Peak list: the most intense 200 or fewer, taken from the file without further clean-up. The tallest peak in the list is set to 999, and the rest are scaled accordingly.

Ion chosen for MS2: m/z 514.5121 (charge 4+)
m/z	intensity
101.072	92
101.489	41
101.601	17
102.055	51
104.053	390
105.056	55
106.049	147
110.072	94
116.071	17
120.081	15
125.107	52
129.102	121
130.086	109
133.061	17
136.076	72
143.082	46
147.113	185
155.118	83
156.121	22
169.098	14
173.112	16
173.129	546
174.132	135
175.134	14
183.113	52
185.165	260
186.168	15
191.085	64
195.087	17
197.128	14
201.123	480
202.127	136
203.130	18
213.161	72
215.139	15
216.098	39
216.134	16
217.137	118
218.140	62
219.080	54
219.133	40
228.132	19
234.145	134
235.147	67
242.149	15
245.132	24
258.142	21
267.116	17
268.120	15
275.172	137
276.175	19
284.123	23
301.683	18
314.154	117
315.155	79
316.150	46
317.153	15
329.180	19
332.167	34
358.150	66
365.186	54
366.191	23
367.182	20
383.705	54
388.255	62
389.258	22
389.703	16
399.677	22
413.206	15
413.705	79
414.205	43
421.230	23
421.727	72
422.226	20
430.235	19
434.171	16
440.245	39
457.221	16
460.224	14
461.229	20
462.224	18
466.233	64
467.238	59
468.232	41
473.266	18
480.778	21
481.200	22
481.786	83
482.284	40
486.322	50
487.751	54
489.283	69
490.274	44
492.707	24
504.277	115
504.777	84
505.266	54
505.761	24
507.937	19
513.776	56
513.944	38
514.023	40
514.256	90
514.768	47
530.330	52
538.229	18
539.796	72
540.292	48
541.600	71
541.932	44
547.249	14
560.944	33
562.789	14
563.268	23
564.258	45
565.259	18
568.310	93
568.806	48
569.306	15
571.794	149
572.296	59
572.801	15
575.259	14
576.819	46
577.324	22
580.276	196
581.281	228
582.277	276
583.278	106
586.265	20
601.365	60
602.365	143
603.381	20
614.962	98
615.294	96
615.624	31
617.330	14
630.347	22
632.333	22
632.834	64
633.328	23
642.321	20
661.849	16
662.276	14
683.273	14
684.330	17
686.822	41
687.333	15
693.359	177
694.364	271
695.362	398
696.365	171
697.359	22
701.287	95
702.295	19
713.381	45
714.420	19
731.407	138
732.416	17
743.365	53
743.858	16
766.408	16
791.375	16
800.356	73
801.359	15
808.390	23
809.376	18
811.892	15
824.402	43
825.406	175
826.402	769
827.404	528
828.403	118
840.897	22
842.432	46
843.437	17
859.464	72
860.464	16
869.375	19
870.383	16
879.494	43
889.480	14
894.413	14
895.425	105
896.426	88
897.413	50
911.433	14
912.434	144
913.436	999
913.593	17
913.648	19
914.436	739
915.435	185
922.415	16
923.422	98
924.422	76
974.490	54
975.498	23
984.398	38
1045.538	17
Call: IVYGHLDDPAN[Deamidated]QEIERGK
Confidence: 98%
PTMs: deamidation on N11
Calculated mass: 2054.0069 Da
Precursor mass error: +6.0 ppm
Intensity explained: 32%
Backbone bonds with an ion: 12 of 17
From protein: Aconitate hydratase, mitochondrial (Aco2, Q99KI0)
Taxon: Mus musculus
Order not fixed by the main ion series: I1-V2, Y3-G4, E15-G17
Interpreted peaks:
ion	m/z
imm. Q	101.07
imm. E	102.06
imm. H	110.07
y1-H2O	129.10
y1-NH3	130.09
imm. Y	136.08
y1	147.11
a2	185.17
a2 13C	186.17
b2	213.16
int(DPA)	284.12
y5^2	301.68
int(YGH)	358.15
y7-H2O^2	421.23
y7-NH3^2	421.73
y7-NH3^2 13C	422.23
y7^2	430.24
b8^2	457.22
y8^2	487.75
y4	489.28
y14^3	541.60
y14^3 13C	541.93
y10-H2O^2	562.79
y10^2	571.79
y10^2 13C	572.30
y10^2 13C2	572.80
y5	602.37
y16^3	614.96
y16^3 13C	615.29
y16^3 13C2	615.62
y12^2	686.82
y6	731.41
y6 13C	732.42
y13^2	743.37
y14^2	811.89
y7-NH3	842.43
y7-NH3 13C	843.44
y7	859.46
y7 13C	860.46
b8-H2O	895.43
b8-H2O 13C	896.43
b8	913.44
b8 13C	914.44
b8 13C2	915.44
y8	974.49
y8 13C	975.50
y9	1045.54

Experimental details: This one is from Mus musculus. Experimental condition: strain: C57BL/10J; extract: SDS lysate, MED FASP LysC and trypsin digest. The proteins had been digested by trypsin. Acquired on Q Exactive HF with HCD.